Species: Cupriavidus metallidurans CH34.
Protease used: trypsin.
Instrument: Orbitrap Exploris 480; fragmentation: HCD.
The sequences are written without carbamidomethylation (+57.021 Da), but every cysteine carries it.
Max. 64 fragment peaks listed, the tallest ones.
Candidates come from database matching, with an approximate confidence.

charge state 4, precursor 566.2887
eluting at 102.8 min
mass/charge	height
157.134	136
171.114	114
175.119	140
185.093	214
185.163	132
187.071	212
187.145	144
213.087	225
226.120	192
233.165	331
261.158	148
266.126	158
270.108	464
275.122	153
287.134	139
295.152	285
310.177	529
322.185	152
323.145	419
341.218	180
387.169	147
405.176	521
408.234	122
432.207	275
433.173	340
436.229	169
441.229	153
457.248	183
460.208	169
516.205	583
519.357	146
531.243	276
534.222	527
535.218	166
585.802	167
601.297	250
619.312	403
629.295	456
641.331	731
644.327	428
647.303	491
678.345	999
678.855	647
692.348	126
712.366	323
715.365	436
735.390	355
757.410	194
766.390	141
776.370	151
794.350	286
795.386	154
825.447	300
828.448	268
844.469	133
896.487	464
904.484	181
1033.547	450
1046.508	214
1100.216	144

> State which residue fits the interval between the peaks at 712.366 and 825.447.
A difference of 113.081 is observed; it matches leucine or isoleucine (L/I), residue mass 113.084.

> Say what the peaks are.
m/z 310.18: y(2) +YK
m/z 457.25: y(3) +F
m/z 641.33: y(5) +PS
m/z 712.37: y(6) +A
m/z 825.45: y(7) +I
m/z 896.49: y(8) +A
m/z 1033.55: y(9) +H
m/z 585.80: y(10)^2 +H
m/z 678.35: y(13)^2 +GGA
m/z 213.09: b(2) +PD
m/z 270.11: b(3) +G
m/z 433.17: b(4) +Y
m/z 534.22: b(5) +T
m/z 647.30: b(6) +L
m/z 516.21: b(5)-H2O
m/z 629.30: b(6)-H2O
m/z 776.37: b(7)-H2O
m/z 185.09: a(2)
m/z 405.18: a(4)
m/z 619.31: a(6)
m/z 171.11: IG internal
m/z 233.17: LF-CO internal
m/z 261.16: LF internal
m/z 266.13: GAH internal
m/z 322.19: HAI internal
m/z 323.15: GGAH internal

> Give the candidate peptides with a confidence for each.
PDGYTLFIGGAHHAIAPSFYK
Est. probability: 0.99

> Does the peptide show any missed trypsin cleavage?
It has none.